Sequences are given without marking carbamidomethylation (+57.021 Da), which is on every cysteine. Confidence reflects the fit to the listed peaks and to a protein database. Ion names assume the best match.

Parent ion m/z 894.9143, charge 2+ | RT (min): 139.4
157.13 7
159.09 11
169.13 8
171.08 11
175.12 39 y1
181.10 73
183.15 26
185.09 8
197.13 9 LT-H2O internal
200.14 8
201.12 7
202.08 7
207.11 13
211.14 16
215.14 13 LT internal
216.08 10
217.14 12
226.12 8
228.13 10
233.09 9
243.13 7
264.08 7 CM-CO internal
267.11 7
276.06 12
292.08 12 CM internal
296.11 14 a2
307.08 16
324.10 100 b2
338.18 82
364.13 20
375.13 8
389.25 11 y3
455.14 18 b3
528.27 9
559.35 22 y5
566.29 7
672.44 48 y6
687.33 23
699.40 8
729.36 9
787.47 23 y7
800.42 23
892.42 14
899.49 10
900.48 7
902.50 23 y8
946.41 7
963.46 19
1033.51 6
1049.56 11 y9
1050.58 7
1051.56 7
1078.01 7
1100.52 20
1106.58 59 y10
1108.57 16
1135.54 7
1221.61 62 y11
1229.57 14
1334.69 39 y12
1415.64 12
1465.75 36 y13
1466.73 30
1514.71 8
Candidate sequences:
1. YCMLN[+0.9840]GFDDIGLTLR (99%)
Calculated mass: 1787.8222 Da
Mass error: -4.6 ppm
Share of listed intensity explained: 45%
Cleavages seen: 11 of 14
Source protein: 3-isopropylmalate dehydratase small subunit (leuD, Q1LKH6)
Residues: 177-191
Organism: Cupriavidus metallidurans
Stretches of unproven order: Y1-C2, G11-L12, T13-L14

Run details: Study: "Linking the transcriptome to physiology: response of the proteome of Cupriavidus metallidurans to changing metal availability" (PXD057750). The sample originates from Cupriavidus metallidurans CH34. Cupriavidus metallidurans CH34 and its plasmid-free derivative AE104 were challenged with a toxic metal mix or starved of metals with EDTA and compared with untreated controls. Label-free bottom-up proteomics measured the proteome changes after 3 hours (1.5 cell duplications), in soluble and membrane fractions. Recorded for this sample: medium: Tris-buffered mineral salt medium with sodium gluconate. The peptides result from digestion with trypsin. The fragmentation method was HCD, and the measurements were made on Orbitrap Exploris 480.